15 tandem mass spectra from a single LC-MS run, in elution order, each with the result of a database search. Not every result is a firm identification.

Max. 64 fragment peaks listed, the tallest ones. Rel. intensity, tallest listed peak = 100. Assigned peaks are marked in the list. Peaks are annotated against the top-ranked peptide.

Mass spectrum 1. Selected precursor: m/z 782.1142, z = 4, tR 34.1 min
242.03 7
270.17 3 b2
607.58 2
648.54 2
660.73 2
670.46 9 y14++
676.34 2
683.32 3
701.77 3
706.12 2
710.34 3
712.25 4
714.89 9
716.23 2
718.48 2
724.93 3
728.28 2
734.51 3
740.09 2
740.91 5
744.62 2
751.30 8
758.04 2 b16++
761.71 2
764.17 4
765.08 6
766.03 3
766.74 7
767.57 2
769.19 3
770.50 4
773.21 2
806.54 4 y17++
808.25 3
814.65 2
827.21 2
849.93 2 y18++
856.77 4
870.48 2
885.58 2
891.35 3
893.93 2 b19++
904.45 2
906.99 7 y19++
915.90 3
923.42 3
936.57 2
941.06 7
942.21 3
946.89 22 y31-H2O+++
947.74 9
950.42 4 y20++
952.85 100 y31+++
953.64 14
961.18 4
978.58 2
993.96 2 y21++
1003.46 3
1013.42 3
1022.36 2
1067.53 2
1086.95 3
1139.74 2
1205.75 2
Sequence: (cam)-LVPRPGSGSSSGSSNSGSQPGSHPGSQSGSGER
Confidence in the match: about even, 60%

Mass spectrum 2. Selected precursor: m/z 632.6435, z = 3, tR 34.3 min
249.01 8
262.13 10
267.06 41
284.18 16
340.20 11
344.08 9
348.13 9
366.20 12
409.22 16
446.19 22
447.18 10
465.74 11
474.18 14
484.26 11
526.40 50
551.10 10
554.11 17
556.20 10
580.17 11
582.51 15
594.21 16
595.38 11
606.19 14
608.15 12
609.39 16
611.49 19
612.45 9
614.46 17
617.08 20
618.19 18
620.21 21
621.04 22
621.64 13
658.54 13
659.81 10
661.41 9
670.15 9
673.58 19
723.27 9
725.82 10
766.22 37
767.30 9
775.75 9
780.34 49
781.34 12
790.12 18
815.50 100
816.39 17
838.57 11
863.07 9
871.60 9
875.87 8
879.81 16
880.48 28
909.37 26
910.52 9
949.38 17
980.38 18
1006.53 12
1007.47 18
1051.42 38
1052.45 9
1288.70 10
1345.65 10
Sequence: not identified

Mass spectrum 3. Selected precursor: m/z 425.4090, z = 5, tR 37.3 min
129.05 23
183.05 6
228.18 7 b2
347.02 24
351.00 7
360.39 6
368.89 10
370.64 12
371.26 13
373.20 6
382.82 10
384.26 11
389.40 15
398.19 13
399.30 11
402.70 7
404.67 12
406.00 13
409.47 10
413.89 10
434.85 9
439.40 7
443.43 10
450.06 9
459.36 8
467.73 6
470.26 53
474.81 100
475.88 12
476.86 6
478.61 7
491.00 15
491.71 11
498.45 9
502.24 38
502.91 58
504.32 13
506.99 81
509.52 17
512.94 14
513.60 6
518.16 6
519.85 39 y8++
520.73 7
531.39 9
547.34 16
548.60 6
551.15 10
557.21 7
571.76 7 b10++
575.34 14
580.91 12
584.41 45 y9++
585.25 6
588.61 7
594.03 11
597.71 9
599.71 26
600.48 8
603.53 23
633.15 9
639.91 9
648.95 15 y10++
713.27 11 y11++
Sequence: VKVKDQEEEGPHFC(cam)AH(cam)R
Confidence in the match: about even, 50%
Next best: VKVKDQEEEGPH(cam)FC(cam)AHR (less likely, 20%)

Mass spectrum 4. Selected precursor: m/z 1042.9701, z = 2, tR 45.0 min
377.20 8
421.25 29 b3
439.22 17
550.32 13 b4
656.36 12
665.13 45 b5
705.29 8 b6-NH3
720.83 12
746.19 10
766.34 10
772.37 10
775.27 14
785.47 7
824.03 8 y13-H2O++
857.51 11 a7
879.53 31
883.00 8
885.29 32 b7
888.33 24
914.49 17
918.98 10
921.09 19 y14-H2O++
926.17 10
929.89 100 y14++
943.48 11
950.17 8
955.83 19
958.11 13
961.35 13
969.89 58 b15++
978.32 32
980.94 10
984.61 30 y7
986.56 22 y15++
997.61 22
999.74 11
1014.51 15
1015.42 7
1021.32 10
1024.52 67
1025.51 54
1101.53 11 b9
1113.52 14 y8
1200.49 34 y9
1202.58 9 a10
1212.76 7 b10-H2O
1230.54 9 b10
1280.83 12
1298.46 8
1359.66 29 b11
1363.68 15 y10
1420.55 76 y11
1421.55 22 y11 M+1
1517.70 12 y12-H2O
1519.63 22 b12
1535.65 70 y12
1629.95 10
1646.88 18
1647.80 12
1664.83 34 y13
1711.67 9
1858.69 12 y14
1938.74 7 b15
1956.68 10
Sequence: IIH(cam)EDGYSEEEC(cam)KQYK
Confidence in the match: highly likely, 85%

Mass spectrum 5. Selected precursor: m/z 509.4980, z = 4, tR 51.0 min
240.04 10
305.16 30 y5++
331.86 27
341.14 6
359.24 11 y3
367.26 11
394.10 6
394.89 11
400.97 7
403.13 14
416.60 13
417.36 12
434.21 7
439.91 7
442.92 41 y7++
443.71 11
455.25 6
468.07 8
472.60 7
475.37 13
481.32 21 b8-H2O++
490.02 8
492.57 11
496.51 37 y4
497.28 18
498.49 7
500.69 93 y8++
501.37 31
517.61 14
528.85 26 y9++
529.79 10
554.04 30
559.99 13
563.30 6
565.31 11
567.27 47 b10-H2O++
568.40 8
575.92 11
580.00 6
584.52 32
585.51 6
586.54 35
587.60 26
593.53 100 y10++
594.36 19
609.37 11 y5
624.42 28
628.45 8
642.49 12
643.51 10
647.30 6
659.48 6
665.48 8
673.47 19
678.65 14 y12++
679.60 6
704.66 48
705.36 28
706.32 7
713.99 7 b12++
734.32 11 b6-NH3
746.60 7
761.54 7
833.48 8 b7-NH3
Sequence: QQTQH(cam)AVEGDC(cam)DIHVLK
Confidence in the match: about even, 45%
Next best: (cam)-QQTQHAVEGDC(cam)DIHVLK (less likely, 20%)

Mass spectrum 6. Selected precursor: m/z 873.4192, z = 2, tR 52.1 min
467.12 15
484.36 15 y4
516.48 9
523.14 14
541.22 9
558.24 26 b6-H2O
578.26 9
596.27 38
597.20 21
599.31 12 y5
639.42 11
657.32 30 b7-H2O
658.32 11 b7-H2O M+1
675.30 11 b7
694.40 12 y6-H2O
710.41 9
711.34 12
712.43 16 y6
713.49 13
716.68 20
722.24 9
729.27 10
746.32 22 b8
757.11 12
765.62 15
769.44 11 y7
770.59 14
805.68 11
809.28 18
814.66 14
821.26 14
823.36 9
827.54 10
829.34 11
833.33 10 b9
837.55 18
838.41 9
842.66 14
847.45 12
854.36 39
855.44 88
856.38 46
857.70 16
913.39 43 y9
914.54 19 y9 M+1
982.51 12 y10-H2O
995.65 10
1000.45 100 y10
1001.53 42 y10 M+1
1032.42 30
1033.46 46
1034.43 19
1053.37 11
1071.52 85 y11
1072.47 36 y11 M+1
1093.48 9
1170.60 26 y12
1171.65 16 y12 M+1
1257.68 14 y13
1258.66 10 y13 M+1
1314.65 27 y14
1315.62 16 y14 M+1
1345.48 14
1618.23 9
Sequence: (cam)-ASSEGSVASGSGLDSLHK
Confidence in the match: more likely than not, 75%

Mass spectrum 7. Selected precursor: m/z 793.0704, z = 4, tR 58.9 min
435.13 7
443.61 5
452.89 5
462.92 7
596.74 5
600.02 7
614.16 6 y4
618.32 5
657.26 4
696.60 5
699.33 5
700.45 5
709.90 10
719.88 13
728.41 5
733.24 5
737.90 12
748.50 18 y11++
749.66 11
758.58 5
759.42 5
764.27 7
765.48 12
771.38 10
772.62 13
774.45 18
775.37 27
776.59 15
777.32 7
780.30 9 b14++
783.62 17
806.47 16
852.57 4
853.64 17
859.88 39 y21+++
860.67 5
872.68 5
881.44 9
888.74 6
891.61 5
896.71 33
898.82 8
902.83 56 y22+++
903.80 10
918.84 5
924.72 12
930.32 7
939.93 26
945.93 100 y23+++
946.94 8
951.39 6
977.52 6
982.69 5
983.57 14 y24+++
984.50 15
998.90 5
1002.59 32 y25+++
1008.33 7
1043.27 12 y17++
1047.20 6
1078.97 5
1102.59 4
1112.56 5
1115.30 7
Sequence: YGLEEC(cam)TC(cam)ASSDGKDDKELC(cam)HVC(cam)C(cam)M(ox)K selected as M+1
Confidence in the match: almost certain, 98%

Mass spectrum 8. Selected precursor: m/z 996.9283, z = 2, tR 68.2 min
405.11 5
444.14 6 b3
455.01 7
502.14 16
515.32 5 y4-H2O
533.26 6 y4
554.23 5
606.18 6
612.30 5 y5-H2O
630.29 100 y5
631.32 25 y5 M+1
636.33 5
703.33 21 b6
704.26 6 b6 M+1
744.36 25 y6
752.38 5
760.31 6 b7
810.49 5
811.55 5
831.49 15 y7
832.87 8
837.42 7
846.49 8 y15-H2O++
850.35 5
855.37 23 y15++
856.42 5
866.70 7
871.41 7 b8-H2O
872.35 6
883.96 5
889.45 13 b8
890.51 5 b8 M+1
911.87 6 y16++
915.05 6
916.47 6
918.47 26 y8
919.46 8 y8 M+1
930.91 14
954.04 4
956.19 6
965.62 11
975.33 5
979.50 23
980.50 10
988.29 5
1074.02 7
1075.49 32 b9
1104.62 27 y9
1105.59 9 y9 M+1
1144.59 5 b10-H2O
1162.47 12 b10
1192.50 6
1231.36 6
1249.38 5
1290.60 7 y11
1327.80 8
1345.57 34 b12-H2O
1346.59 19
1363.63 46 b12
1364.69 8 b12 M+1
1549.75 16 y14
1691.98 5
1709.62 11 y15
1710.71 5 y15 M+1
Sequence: (cam)-LIC(cam)SGDGEWSSNPPEC(cam)K
Confidence in the match: highly likely, 90%

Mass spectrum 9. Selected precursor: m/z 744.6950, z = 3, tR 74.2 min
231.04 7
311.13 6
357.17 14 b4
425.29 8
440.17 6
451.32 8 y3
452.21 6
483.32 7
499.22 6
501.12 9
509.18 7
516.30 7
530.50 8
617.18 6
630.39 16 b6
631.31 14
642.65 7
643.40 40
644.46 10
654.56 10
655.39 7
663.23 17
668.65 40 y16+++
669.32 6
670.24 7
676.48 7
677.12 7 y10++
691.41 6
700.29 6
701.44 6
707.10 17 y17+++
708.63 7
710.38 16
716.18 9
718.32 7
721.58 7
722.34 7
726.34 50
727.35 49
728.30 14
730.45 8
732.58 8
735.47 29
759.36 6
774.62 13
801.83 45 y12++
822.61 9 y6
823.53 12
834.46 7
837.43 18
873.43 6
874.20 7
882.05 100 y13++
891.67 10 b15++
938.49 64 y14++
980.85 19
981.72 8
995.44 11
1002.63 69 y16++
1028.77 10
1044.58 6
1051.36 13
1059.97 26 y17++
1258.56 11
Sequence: LDGALC(cam)SYTEK(cam)DKQDYLR
Confidence in the match: less likely, 10%
Next best: LDGALC(cam)SYTEKDK(cam)QDYLR (less likely, 10%); LDGALC(cam)SYTEKD(cam)KQDYLR (less likely, 5%); LDGALC(cam)SYTE(cam)KDKQDYLR (less likely, 5%)

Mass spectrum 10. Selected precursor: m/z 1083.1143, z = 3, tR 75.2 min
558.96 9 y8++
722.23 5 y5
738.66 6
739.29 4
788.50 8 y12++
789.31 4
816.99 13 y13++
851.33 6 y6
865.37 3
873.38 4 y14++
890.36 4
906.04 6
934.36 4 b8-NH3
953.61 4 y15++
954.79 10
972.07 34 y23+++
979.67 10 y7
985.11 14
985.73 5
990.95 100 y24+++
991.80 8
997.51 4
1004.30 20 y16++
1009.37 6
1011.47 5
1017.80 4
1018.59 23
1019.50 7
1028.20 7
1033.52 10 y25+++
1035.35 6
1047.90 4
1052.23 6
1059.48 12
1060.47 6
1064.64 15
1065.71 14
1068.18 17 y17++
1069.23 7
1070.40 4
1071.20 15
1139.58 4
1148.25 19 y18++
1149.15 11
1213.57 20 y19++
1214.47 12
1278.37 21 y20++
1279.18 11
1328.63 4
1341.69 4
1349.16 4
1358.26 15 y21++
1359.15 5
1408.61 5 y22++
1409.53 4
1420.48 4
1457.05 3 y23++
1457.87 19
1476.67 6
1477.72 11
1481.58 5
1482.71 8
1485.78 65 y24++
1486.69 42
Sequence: FQGPTC(cam)EMC(cam)QTC(cam)LGVC(cam)AEHKEC(cam)VQC(cam)R selected as M+2
Confidence in the match: highly likely, 90%
Next best: FQ(deam)GPTC(cam)EMC(cam)QTC(cam)LGVC(cam)AEHKEC(cam)VQC(cam)R selected as M+1 (less likely, 10%)

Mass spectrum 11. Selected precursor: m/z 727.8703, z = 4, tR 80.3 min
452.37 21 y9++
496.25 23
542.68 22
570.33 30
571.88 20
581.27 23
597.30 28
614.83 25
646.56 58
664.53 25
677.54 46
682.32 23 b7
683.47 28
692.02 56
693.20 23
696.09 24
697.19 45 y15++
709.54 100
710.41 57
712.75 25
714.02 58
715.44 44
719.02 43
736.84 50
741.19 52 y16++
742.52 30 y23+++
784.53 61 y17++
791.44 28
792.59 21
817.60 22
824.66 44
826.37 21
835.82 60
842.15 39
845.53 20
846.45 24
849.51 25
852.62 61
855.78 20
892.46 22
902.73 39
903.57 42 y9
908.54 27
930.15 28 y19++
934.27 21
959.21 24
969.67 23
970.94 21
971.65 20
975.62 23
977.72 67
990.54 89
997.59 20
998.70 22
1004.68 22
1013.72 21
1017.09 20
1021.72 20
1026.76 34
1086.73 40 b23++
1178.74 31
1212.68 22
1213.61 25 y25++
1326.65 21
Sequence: EPSAPSIPTPAYQSSPAGGHAPAPPTPAPR selected as M+2
Confidence in the match: highly likely, 90%

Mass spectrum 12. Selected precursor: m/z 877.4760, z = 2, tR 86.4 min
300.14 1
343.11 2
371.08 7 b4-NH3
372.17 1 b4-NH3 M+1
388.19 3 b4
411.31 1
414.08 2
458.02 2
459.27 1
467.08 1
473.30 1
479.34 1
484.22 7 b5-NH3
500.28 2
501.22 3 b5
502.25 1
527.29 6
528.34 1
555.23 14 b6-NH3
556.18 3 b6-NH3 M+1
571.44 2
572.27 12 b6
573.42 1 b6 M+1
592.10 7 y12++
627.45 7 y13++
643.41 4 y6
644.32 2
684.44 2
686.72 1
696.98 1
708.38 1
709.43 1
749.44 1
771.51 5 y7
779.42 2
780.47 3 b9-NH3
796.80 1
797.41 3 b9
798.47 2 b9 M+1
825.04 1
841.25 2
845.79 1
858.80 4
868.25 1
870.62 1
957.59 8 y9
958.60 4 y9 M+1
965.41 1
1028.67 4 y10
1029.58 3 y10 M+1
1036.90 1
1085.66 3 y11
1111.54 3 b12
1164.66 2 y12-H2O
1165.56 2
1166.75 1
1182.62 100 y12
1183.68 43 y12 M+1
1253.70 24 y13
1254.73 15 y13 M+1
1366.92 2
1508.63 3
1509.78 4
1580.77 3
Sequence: ANMALAPGASVQGQLVAR
Confidence in the match: almost certain, 99%

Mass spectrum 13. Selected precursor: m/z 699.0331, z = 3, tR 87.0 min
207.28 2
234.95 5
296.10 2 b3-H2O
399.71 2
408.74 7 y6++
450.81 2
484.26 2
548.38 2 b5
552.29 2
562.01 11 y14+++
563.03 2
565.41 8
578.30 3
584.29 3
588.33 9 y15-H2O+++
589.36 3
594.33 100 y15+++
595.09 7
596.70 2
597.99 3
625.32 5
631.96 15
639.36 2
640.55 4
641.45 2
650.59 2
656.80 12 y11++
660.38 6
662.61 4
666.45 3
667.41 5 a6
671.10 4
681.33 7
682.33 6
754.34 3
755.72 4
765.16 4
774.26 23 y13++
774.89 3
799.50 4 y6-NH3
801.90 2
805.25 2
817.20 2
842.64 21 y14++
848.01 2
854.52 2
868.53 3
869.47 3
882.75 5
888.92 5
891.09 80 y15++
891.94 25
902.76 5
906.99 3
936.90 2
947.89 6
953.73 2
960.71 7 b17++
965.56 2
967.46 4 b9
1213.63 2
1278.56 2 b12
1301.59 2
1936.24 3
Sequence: SLLPHFSGQPVDQERLDR selected as M+1
Confidence in the match: almost certain, 99%

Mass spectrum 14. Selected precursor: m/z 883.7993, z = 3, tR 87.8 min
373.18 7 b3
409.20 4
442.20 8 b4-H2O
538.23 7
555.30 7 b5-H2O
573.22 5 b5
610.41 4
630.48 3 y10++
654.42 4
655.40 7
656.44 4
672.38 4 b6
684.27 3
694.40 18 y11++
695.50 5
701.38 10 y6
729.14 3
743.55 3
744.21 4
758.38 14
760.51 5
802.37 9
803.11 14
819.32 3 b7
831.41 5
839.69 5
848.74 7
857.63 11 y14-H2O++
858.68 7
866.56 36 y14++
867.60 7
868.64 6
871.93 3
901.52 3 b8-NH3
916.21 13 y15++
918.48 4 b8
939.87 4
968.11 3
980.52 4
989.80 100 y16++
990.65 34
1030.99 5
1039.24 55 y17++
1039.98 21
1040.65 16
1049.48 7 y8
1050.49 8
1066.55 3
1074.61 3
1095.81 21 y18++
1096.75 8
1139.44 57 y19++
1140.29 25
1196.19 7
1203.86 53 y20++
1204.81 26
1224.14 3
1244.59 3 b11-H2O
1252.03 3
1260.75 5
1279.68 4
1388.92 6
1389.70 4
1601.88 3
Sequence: NEESLVFVQTDKPIYK(cam)PEQTVK
Confidence in the match: about even, 50%
Next best: NEESLVFVQTDKPIYKPE(cam)QTVK (less likely, 20%)

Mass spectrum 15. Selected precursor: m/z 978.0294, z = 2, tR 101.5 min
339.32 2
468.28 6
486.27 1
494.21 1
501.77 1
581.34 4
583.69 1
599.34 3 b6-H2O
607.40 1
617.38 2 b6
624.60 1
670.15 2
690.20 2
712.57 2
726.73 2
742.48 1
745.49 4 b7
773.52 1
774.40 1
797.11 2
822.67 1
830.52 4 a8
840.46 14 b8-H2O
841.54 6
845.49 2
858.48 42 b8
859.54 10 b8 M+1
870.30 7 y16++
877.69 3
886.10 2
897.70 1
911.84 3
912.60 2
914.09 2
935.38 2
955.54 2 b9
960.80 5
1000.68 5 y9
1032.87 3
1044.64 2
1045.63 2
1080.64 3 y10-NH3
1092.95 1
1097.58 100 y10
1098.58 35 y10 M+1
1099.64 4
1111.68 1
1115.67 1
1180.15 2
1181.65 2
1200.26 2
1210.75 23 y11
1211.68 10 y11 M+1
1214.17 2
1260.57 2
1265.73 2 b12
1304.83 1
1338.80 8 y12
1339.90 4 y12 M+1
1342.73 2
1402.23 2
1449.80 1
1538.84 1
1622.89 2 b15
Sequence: SESLSLKLPPNVVEESAR
Confidence in the match: almost certain, 99%

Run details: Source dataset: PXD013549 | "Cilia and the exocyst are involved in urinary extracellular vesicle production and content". The sample was sourced from Canis lupus familiaris. EVs from conditioned medium isolated by differential ultracentrifugation (143,000 x g); reduced, alkylated, trypsin-digested with deoxycholate, Strata-X cleanup; nano-LC C18 5–50% acetonitrile gradient on Orbitrap Elite. Digestion was done with trypsin. Spectra were acquired on LTQ Orbitrap Elite. Fragments were measured at unit resolution, so match them within 0.5 m/z.